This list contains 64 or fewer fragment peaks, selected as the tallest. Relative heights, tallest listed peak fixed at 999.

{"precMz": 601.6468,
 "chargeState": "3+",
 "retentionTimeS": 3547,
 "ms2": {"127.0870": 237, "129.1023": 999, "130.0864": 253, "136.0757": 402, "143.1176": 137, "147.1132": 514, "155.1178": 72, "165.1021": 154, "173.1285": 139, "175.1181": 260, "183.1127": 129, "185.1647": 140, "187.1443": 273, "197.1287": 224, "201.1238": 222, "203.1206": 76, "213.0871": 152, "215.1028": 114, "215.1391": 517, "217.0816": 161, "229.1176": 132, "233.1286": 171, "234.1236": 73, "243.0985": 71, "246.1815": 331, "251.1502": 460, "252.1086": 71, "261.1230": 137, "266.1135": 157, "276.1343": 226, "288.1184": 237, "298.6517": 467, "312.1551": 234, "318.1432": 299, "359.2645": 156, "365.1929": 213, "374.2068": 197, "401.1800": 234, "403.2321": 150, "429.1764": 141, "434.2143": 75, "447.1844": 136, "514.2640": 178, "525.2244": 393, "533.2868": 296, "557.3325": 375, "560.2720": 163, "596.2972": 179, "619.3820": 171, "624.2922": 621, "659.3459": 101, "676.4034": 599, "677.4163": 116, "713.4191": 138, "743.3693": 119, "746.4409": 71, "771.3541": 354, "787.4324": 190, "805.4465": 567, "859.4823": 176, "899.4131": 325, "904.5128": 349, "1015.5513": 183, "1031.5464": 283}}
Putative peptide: LHNC[Carbamidomethyl]VFQVEGPYIVK
ID confidence: 99%
Modifications: carbamidomethylation on C4
Molecular formula: C83H127N21O22S
Calculated monoisotopic mass: 1801.9185 Da
Mass error: +0.0 ppm
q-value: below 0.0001
Source protein: Transglutaminase-like domain-containing protein (DPMN_180250, A0A9D4EDV7)
Neutral mass: 1801.919 Da
Order not shown by the fragments: L1-H2, P11-Y12
Identified fragments: 129.1023 y1-H2O, 130.0864 y1-NH3, 136.0757 imm. Y, 147.1132 y1, 201.1238 VE-CO internal, 229.1176 VE internal, 233.1286 PY-CO internal, 246.1815 y2, 251.1502 b2, 252.1086 HN internal, 261.1230 PY internal, 276.1343 FQ internal, 318.1432 GPY internal, 359.2645 y3, 365.1929 b3, 374.2068 PYI internal, 447.1844 EGPY internal, 525.2244 b4, 596.2972 a5, 619.3820 y5, 624.2922 b5, 676.4034 y6, 743.3693 a6, 771.3541 b6, 787.4324 y7-H2O, 805.4465 y7, 899.4131 b7, 904.5128 y8, 1015.5513 y9-NH3

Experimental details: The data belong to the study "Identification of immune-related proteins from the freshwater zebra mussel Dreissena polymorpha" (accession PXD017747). The material is from Dreissena polymorpha. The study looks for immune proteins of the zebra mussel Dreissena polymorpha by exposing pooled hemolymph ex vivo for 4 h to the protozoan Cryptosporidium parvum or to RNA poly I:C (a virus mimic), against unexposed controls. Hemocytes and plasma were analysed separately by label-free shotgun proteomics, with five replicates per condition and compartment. Cleavage enzyme: trypsin. Run on Q Exactive HF.